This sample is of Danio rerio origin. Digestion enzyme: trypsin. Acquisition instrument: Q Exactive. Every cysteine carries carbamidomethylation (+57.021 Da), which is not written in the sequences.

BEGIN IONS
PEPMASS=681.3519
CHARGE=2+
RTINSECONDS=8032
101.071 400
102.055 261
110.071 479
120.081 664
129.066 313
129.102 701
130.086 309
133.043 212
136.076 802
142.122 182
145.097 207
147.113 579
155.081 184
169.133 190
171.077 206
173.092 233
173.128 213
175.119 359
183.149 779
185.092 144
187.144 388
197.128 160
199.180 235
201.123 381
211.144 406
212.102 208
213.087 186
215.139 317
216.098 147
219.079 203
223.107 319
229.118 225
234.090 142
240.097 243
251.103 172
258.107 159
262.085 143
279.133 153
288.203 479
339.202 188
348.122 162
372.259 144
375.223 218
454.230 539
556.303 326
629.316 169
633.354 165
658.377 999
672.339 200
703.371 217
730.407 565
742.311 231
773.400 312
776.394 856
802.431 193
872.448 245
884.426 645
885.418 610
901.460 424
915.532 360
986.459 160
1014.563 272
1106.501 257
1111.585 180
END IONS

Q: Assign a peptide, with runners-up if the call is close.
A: YSPLQDPSVVEK
Certainty: very high, 99%

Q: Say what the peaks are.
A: 658.377: y6, 136.076: immonium Y, 129.102: y1-H2O, 147.113: y1, 454.230: PLQD internal, 901.460: y8, 101.071: immonium Q, 556.303: y10^2+, 223.107: a2, 773.400: y7, 130.086: y1-NH3, 102.055: immonium E, 375.223: y3, 672.339: precursor-H2O^2+, 339.202: PLQ internal, 251.103: b2

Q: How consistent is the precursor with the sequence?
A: The calculated m/z comes out at 681.3510, for an error of +1.3 ppm.

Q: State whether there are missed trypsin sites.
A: Missed cleavages: none.